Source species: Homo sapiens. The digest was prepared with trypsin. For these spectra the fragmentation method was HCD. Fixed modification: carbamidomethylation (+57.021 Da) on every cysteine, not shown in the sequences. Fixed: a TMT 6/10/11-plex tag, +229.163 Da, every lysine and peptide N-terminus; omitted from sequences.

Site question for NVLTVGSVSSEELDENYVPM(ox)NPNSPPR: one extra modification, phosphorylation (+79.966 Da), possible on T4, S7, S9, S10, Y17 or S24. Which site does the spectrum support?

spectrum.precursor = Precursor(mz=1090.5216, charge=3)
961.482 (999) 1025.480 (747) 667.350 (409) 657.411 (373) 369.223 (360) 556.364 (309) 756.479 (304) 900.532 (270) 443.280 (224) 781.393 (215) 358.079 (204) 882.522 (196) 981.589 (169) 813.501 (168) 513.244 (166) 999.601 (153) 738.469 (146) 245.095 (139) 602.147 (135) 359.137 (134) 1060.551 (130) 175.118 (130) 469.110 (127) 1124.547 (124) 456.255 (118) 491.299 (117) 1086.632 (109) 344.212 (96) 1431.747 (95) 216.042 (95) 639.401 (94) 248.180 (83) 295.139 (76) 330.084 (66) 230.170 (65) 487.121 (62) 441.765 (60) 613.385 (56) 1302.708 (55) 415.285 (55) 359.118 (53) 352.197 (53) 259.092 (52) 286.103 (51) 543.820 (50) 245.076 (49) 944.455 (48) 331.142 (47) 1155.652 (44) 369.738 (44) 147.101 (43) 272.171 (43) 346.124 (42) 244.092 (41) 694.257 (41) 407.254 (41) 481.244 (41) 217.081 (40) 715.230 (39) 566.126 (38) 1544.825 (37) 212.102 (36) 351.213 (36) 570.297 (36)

Localized to Y17: NVLTVGSVSSEELDENY(ph)VPM(ox)NPNSPPR. Placement on Y17 fits b11 at 1302.708, b12 at 1431.747 and b13 at 1544.825; placement on S10 does not. A fit to y6 at 667.350, y7 at 781.393 and y9 at 1025.480 is obtained with Y17 and not with S24. On the basis of b9 at 1086.632, b11 at 1302.708 and b12 at 1431.747, the site that fits is Y17, not S9.

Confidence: highly likely, 90%
Peak labels: 175.118 (y1) | 212.102 (internal NP) | 216.042 (Imm-Y(ph)) | 217.081 (internal SE) | 230.170 (cleaved tag) | 244.092 (internal EN) | 245.076 (internal DE) | 245.095 (internal PM(ox)) | 259.092 (internal EE) | 272.171 (y2) | 330.084 (internal NY(ph)-CO) | 344.212 (b1) | 346.124 (internal SEE) | 351.213 (y3-H2O) | 352.197 (y3-NH3) | 358.079 (internal NY(ph)) | 359.118 (internal DEN) | 359.137 (internal PM(ox)N) | 369.223 (y3) | 415.285 (a2) | 443.280 (b2) | 456.255 (y4) | 469.110 (internal ENY(ph)-H2O) | 481.244 (y9-CH4SO^2+) | 487.121 (internal ENY(ph)) | 513.244 (y9^2+) | 556.364 (b3) | 570.297 (y5) | 602.147 (internal DENY(ph)) | 639.401 (b4-H2O) | 657.411 (b4) | 667.350 (y6) | 738.469 (b5-H2O) | 756.479 (b5) | 781.393 (y7) | 813.501 (b6) | 882.522 (b7-H2O) | 900.532 (b7) | 961.482 (y9-CH4SO) | 981.589 (b8-H2O) | 999.601 (b8) | 1025.480 (y9) | 1060.551 (y10-CH4SO) | 1086.632 (b9) | 1124.547 (y10) | 1155.652 (b10-H2O) | 1302.708 (b11) | 1431.747 (b12) | 1544.825 (b13)